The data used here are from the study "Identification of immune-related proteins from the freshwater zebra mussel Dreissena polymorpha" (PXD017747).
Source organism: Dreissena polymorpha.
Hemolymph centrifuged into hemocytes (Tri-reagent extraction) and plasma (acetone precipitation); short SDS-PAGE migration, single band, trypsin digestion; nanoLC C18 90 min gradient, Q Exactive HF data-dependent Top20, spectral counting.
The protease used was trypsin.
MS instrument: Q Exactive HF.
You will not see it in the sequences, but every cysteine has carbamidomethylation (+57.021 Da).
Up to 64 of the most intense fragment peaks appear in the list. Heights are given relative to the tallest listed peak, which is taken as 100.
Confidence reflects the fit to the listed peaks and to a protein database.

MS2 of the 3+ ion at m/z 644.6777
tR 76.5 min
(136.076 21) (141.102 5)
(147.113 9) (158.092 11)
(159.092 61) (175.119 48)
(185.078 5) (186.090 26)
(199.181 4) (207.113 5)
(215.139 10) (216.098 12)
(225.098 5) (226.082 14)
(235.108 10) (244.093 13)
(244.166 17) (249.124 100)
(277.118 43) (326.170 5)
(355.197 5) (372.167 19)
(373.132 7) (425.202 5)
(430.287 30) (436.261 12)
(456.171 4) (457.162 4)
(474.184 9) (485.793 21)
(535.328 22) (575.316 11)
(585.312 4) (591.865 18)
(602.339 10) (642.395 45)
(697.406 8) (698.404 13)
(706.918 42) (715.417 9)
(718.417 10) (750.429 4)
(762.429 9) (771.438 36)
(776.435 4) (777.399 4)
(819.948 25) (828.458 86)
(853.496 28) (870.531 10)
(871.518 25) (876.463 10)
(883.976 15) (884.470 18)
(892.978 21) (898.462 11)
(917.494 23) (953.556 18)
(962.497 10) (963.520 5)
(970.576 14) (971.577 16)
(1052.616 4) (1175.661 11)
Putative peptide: FENEETLVVGVLGDVRR (prob. 0.99)
Formula: C84H138N24O28
Precursor mass error: +0.0 ppm
Bonds covered: 13 of 16
From protein: Macroglobulin domain-containing protein (DPMN_022705, A0A9D4SCJ8)
Position in protein: 29-45
Organism: Dreissena polymorpha
Neutral mass: 1931.011 Da
Residues whose order the peaks leave open: G10-V11, G13-D14, V15-R16
Assigned peaks: 249.124 is a2; 828.458 is y15++; 175.119 is y1; 642.395 is y12++; 277.118 is b2; 706.918 is y13++; 771.438 is y14++; 430.287 is y3; 853.496 is y8-H2O; 819.948 is y15-NH3++; 871.518 is y8; 535.328 is y10++; 892.978 is y16++; 485.793 is y9++; 884.470 is y16-NH3++; 591.865 is y11++; 953.556 is y9-NH3; 971.577 is y9 M+1; 883.976 is y16-H2O++; 226.082 is EN-H2O internal; 970.576 is y9; 698.404 is y6-NH3; 244.093 is EN internal; 436.261 is y8++; 216.098 is EN-CO internal; 158.092 is y1-NH3; 215.139 is TL internal; 602.339 is y5; 715.417 is y6; 474.184 is NEET internal; 762.429 is y14-H2O++; 697.406 is y6-H2O; 585.312 is y5-NH3; 1052.616 is y10-NH3